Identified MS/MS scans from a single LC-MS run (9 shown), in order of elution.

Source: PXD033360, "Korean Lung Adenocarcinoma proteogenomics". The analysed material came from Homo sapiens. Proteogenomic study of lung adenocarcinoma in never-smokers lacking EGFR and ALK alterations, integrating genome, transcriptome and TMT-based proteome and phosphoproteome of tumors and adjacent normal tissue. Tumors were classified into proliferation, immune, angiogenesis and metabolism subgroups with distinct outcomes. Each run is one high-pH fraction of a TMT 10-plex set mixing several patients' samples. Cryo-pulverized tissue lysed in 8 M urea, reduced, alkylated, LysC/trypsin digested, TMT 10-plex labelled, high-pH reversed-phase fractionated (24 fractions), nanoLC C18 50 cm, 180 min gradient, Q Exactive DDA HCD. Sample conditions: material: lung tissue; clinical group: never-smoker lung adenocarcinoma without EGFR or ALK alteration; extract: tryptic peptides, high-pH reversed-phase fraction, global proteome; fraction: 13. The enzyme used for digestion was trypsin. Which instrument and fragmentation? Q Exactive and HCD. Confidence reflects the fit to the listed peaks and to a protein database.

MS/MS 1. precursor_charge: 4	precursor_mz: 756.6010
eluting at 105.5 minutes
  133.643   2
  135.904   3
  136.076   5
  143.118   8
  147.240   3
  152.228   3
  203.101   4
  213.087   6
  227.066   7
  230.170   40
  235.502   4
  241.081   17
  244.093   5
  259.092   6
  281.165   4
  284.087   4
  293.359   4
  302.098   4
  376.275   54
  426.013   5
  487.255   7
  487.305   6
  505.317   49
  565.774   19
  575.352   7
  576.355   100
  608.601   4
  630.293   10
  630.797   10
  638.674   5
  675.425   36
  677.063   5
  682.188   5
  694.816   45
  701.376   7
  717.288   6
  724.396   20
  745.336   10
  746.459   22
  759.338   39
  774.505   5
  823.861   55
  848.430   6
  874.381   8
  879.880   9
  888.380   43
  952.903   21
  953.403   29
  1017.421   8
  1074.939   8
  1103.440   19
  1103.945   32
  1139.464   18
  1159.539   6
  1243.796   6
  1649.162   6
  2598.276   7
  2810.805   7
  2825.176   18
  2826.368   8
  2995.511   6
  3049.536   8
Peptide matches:
* [TMT6plex]-GREEHYEEEEEEEEDGAAVAEK[TMT6plex] with an M+1 precursor | firm
Mods: a TMT 6/10/11-plex tag on the N-terminus and a TMT 6/10/11-plex tag on K22 | Matched intensity: 74%
Marked peaks:
| m/z | ion |
|---|---|
| 376.275 | y1 |
| 505.317 | y2 |
| 576.355 | y3 |
| 675.425 | y4 |
| 746.459 | y5 |
| 701.376 | b4 |
| 565.774 | b7 2+ |
| 630.293 | b8 2+ |
| 694.816 | b9 2+ |
| 759.338 | b10 2+ |
| 823.861 | b11 2+ |
| 888.380 | b12 2+ |
| 952.903 | b13 2+ |
| 1017.421 | b14 2+ |
| 1074.939 | b15 2+ |
| 1103.440 | b16 2+ |
| 487.305 | y2-H2O |
| 241.081 | int(EE-H2O) |
| 244.093 | int(DGA) |
| 259.092 | int(EE) |
| 284.087 | int(EDG-H2O) |
| 302.098 | int(EDG) |
| 136.076 | imm. Y |
| 230.170 | intact tag |
| 630.797 | b8 2+ isotope |
| 953.403 | b13 2+ isotope |
| 1103.945 | b16 2+ isotope |

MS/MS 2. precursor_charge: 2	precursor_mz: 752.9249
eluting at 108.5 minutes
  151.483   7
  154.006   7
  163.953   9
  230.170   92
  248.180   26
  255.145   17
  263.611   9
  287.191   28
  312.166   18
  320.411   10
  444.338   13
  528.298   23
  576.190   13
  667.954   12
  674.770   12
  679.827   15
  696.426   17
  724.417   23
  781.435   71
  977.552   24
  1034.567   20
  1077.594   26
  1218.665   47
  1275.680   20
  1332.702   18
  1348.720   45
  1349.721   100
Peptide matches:
* [TMT6plex]-GPSGPVGPAGAVGPR | good
Mods: a TMT 6/10/11-plex tag on the N-terminus | Matched intensity: 56%
Marked peaks:
| m/z | ion |
|---|---|
| 977.552 | y11 |
| 1034.567 | y12 |
| 1218.665 | y14 |
| 287.191 | b1 |
| 528.298 | b4 |
| 724.417 | b6 |
| 781.435 | b7 |
| 1077.594 | b11 |
| 255.145 | y2-NH3 |
| 312.166 | y3-NH3 |
| 696.426 | a6 |
| 230.170 | intact tag |

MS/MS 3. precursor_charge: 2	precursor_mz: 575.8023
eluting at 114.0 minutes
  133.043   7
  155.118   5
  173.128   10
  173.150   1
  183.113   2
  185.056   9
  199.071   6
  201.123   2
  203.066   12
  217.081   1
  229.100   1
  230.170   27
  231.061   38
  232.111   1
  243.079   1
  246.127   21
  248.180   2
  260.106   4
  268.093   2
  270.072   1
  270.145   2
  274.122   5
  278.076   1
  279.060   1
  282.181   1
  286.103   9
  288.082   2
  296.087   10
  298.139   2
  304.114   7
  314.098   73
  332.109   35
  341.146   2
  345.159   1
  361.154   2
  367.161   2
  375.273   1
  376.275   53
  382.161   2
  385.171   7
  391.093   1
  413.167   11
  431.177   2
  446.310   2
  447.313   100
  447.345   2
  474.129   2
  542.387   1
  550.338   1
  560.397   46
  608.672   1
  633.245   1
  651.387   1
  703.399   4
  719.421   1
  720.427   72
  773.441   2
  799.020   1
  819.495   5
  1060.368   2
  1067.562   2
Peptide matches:
* DDTVC[Carbamidomethyl]LAK[TMT6plex] | firm
Mods: carbamidomethylation on C5 and a TMT 6/10/11-plex tag on K8 | Matched intensity: 87%
Marked peaks:
| m/z | ion |
|---|---|
| 376.275 | y1 |
| 447.313 | y2 |
| 560.397 | y3 |
| 720.427 | y4 |
| 819.495 | y5 |
| 231.061 | b2 |
| 332.109 | b3 |
| 431.177 | b4 |
| 542.387 | y3-H2O |
| 703.399 | y4-NH3 |
| 314.098 | b3-H2O |
| 413.167 | b4-H2O |
| 203.066 | a2 |
| 304.114 | a3 |
| 173.128 | int(TV-CO) |
| 183.113 | int(TV-H2O) |
| 199.071 | int(DT-H2O) |
| 201.123 | int(TV) |
| 217.081 | int(DT) |
| 232.111 | int(VC[Carbamidomethyl]-CO) |
| 246.127 | int(C[Carbamidomethyl]L-CO) |
| 260.106 | int(VC[Carbamidomethyl]) |
| 274.122 | int(C[Carbamidomethyl]L) |
| 345.159 | int(C[Carbamidomethyl]LA) |
| 361.154 | int(TVC[Carbamidomethyl]) |
| 133.043 | imm. C(cam) |
| 230.170 | intact tag |

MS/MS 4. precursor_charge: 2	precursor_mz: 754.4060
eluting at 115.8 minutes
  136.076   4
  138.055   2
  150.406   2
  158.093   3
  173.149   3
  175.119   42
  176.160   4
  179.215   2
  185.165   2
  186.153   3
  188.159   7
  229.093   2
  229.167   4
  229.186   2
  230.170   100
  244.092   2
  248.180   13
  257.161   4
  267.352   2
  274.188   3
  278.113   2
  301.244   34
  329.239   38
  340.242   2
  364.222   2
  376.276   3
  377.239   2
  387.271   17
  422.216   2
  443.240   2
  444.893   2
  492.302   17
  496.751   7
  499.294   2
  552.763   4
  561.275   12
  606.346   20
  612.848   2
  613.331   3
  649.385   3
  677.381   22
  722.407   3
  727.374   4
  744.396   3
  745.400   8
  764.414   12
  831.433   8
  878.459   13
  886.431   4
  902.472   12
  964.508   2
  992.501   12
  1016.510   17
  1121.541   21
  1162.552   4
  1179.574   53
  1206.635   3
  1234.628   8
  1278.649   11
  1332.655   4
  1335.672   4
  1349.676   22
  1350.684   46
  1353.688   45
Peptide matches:
* [TMT6plex]-VYNASNNELVR | firm
Mods: a TMT 6/10/11-plex tag on the N-terminus | Matched intensity: 69%
Marked peaks:
| m/z | ion |
|---|---|
| 175.119 | y1 |
| 274.188 | y2 |
| 387.271 | y3 |
| 744.396 | y6 |
| 831.433 | y7 |
| 902.472 | y8 |
| 1016.510 | y9 |
| 1179.574 | y10 |
| 329.239 | b1 |
| 492.302 | b2 |
| 606.346 | b3 |
| 677.381 | b4 |
| 764.414 | b5 |
| 878.459 | b6 |
| 992.501 | b7 |
| 1121.541 | b8 |
| 1234.628 | b9 |
| 158.093 | y1-NH3 |
| 257.161 | y2-NH3 |
| 613.331 | y5-NH3 |
| 727.374 | y6-NH3 |
| 1162.552 | y10-NH3 |
| 301.244 | a1 |
| 649.385 | a4 |
| 964.508 | a7 |
| 1206.635 | a9 |
| 745.400 | parent-H2O 2+ |
| 229.093 | int(NN) |
| 244.092 | int(NE) |
| 278.113 | int(YN) |
| 136.076 | imm. Y |
| 230.170 | intact tag |

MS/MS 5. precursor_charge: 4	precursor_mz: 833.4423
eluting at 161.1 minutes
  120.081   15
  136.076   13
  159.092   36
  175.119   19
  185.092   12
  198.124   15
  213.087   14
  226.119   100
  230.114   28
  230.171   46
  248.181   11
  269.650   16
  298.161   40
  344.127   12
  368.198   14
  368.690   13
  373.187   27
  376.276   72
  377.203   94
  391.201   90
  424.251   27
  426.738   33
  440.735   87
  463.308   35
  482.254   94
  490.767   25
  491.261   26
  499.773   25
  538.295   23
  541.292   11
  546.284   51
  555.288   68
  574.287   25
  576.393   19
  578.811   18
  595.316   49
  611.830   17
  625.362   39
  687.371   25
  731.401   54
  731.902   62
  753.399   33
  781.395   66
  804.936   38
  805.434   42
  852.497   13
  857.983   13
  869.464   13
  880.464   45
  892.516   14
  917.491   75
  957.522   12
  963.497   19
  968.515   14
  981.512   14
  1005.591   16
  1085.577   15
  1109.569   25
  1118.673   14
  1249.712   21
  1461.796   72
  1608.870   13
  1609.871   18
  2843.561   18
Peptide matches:
* [TMT6plex]-GHNGWVTQIATTPQFPDMILSASRDK[TMT6plex] with an M+2 precursor | good
Mods: a TMT 6/10/11-plex tag on the N-terminus and a TMT 6/10/11-plex tag on K26 | Matched intensity: 77%
Marked peaks:
| m/z | ion |
|---|---|
| 376.276 | y1 |
| 1005.591 | y7 |
| 1118.673 | y8 |
| 1249.712 | y9 |
| 625.362 | y9 2+ |
| 1461.796 | y11 |
| 731.401 | y11 2+ |
| 1608.870 | y12 |
| 804.936 | y12 2+ |
| 917.491 | y14 2+ |
| 424.251 | b2 |
| 538.295 | b3 |
| 269.650 | b3 2+ |
| 595.316 | b4 |
| 298.161 | b4 2+ |
| 781.395 | b5 |
| 391.201 | b5 2+ |
| 880.464 | b6 |
| 440.735 | b6 2+ |
| 981.512 | b7 |
| 491.261 | b7 2+ |
| 1109.569 | b8 |
| 555.288 | b8 2+ |
| 611.830 | b9 2+ |
| 963.497 | b7-H2O |
| 482.254 | b7-H2O 2+ |
| 546.284 | b8-H2O 2+ |
| 753.399 | a5 |
| 185.092 | int(PD-CO) |
| 198.124 | int(PQ-CO) |
| 213.087 | int(PD) |
| 226.119 | int(PQ) |
| 230.114 | int(TQ) |
| 344.127 | int(PDM) |
| 373.187 | int(PQF) |
| 120.081 | imm. F |
| 159.092 | imm. W |
| 230.171 | intact tag |
| 731.902 | y11 2+ isotope |
| 805.434 | y12 2+ isotope |
| 1609.871 | y12 isotope |

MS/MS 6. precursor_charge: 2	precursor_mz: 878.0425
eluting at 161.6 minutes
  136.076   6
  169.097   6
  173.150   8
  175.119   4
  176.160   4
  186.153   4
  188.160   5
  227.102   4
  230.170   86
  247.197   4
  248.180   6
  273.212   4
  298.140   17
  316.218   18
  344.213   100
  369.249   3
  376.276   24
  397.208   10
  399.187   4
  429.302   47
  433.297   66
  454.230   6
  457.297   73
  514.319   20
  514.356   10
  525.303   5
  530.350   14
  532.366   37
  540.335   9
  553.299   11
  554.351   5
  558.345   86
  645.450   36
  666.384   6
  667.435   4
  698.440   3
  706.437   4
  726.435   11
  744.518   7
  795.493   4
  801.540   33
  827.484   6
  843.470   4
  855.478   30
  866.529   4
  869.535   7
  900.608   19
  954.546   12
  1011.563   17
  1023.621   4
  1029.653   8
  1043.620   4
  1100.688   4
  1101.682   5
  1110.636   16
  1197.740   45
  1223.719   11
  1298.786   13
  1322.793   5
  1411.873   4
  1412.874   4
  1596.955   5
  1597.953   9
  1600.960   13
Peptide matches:
* [TMT6plex]-NITPAEVGVLVGK[TMT6plex] | firm
Mods: a TMT 6/10/11-plex tag on the N-terminus and a TMT 6/10/11-plex tag on K13 | Matched intensity: 87%
Marked peaks:
| m/z | ion |
|---|---|
| 376.276 | y1 |
| 433.297 | y2 |
| 532.366 | y3 |
| 645.450 | y4 |
| 744.518 | y5 |
| 801.540 | y6 |
| 900.608 | y7 |
| 1029.653 | y8 |
| 1100.688 | y9 |
| 1197.740 | y10 |
| 1298.786 | y11 |
| 1411.873 | y12 |
| 706.437 | y12 2+ |
| 344.213 | b1 |
| 457.297 | b2 |
| 558.345 | b3 |
| 726.435 | b5 |
| 855.478 | b6 |
| 954.546 | b7 |
| 1011.563 | b8 |
| 1110.636 | b9 |
| 1223.719 | b10 |
| 1322.793 | b11 |
| 514.356 | y3-H2O |
| 540.335 | b3-H2O |
| 316.218 | a1 |
| 429.302 | a2 |
| 530.350 | a3 |
| 698.440 | a5 |
| 827.484 | a6 |
| 869.535 | parent-NH3 2+ |
| 169.097 | int(PA) |
| 298.140 | int(PAE) |
| 369.249 | int(VGVL) |
| 397.208 | int(PAEV) |
| 399.187 | int(TPAE) |
| 454.230 | int(PAEVG) |
| 553.299 | int(PAEVGV) |
| 230.170 | intact tag |
| 1101.682 | y9 isotope |
| 1412.874 | y12 isotope |

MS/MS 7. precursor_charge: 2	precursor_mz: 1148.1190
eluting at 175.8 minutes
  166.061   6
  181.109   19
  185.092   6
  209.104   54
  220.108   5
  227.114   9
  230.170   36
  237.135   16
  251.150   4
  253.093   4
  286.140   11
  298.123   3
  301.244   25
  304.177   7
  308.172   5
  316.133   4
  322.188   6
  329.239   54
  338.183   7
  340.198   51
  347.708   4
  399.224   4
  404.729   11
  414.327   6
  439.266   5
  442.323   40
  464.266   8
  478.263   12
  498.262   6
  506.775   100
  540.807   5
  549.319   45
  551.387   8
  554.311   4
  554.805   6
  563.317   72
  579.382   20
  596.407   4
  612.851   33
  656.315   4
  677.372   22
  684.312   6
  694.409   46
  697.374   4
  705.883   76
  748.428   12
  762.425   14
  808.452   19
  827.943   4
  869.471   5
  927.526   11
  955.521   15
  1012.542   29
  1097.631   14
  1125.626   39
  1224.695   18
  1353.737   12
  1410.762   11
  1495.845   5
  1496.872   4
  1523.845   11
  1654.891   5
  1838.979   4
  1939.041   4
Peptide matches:
* [TMT6plex]-VIHDNFGIVEGLMTTVHAI | firm
Mods: a TMT 6/10/11-plex tag on the N-terminus | Matched intensity: 69%
Marked peaks:
| m/z | ion |
|---|---|
| 340.198 | y3 |
| 439.266 | y4 |
| 329.239 | b1 |
| 442.323 | b2 |
| 579.382 | b3 |
| 694.409 | b4 |
| 808.452 | b5 |
| 955.521 | b6 |
| 1012.542 | b7 |
| 1125.626 | b8 |
| 1224.695 | b9 |
| 612.851 | b9 2+ |
| 1353.737 | b10 |
| 677.372 | b10 2+ |
| 1410.762 | b11 |
| 705.883 | b11 2+ |
| 1523.845 | b12 |
| 762.425 | b12 2+ |
| 1654.891 | b13 |
| 827.943 | b13 2+ |
| 322.188 | y3-H2O |
| 697.374 | b11-NH3 2+ |
| 869.471 | b14-H2O 2+ |
| 1838.979 | b15-H2O |
| 301.244 | a1 |
| 414.327 | a2 |
| 551.387 | a3 |
| 927.526 | a6 |
| 1097.631 | a8 |
| 1495.845 | a12 |
| 181.109 | int(HA-CO) |
| 209.104 | int(HA) |
| 237.135 | int(VH) |
| 251.150 | int(IH) |
| 253.093 | int(HD) |
| 286.140 | int(VEG) |
| 308.172 | int(VHA) |
| 338.183 | int(TVH) |
| 399.224 | int(GIVE) |
| 230.170 | intact tag |

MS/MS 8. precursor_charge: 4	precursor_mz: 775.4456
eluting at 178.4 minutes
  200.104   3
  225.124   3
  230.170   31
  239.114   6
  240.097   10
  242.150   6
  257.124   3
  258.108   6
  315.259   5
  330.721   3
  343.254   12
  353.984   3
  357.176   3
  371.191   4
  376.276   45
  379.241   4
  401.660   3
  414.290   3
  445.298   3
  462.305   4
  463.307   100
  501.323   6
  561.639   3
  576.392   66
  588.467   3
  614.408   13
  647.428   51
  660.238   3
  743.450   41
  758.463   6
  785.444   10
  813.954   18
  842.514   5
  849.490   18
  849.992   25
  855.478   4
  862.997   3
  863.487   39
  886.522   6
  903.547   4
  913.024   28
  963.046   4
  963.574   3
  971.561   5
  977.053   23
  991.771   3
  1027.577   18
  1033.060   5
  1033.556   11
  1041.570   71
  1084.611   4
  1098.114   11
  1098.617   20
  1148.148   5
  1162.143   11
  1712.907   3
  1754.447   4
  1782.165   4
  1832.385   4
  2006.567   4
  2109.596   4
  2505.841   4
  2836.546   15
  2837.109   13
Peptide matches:
* [TMT6plex]-IASLEVENQSLRGVVQELQQAISK[TMT6plex] with an M+1 precursor | firm
Mods: a TMT 6/10/11-plex tag on the N-terminus and a TMT 6/10/11-plex tag on K24 | Matched intensity: 80%
Marked peaks:
| m/z | ion |
|---|---|
| 376.276 | y1 |
| 463.307 | y2 |
| 576.392 | y3 |
| 647.428 | y4 |
| 903.547 | y6 |
| 343.254 | b1 |
| 414.290 | b2 |
| 501.323 | b3 |
| 614.408 | b4 |
| 743.450 | b5 |
| 842.514 | b6 |
| 971.561 | b7 |
| 785.444 | b12 2+ |
| 813.954 | b13 2+ |
| 863.487 | b14 2+ |
| 913.024 | b15 2+ |
| 977.053 | b16 2+ |
| 1041.570 | b17 2+ |
| 1098.114 | b18 2+ |
| 1162.143 | b19 2+ |
| 445.298 | y2-H2O |
| 758.463 | y5-NH3 |
| 379.241 | y5-H2O 2+ |
| 886.522 | y6-NH3 |
| 1033.060 | b17-NH3 2+ |
| 315.259 | a1 |
| 200.104 | int(QA) |
| 240.097 | int(QE-H2O) |
| 242.150 | int(LQ) |
| 257.124 | int(QQ) |
| 258.108 | int(QE) |
| 357.176 | int(VQE) |
| 371.191 | int(QEL) |
| 230.170 | intact tag |
| 1033.556 | b17-NH3 2+ isotope |
| 1098.617 | b18 2+ isotope |

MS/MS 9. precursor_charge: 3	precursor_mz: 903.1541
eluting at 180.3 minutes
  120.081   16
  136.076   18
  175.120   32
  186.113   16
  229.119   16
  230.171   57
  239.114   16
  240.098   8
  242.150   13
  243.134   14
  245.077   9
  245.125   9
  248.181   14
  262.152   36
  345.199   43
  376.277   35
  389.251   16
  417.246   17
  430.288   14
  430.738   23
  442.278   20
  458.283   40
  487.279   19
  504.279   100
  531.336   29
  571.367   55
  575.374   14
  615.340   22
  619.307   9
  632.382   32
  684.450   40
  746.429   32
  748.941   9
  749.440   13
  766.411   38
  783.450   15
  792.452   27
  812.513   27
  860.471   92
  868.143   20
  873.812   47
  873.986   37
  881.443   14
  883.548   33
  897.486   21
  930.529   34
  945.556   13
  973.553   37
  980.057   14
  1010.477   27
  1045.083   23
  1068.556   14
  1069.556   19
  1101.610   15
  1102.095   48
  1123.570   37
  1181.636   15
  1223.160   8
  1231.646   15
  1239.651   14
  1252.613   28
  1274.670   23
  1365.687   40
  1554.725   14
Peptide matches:
* [TMT6plex]-DLLLQALRESQSYLVEDLERS with an M+1 precursor | firm
Mods: a TMT 6/10/11-plex tag on the N-terminus | Matched intensity: 51%
Marked peaks:
| m/z | ion |
|---|---|
| 262.152 | y2 |
| 504.279 | y4 |
| 619.307 | y5 |
| 1123.570 | y9 |
| 1554.725 | y13 |
| 1068.556 | y18 2+ |
| 1181.636 | y20 2+ |
| 345.199 | b1 |
| 458.283 | b2 |
| 571.367 | b3 |
| 684.450 | b4 |
| 812.513 | b5 |
| 883.548 | b6 |
| 748.941 | b11 2+ |
| 792.452 | b12 2+ |
| 873.986 | b13 2+ |
| 930.529 | b14 2+ |
| 980.057 | b15 2+ |
| 1102.095 | b17 2+ |
| 1223.160 | b19 2+ |
| 245.125 | y2-NH3 |
| 632.382 | b9-H2O 2+ |
| 783.450 | b12-H2O 2+ |
| 430.288 | a2 |
| 229.119 | int(VE) |
| 242.150 | int(LQ) |
| 243.134 | int(LE) |
| 245.077 | int(ED) |
| 136.076 | imm. Y |
| 230.171 | intact tag |
| 749.440 | b11 2+ isotope |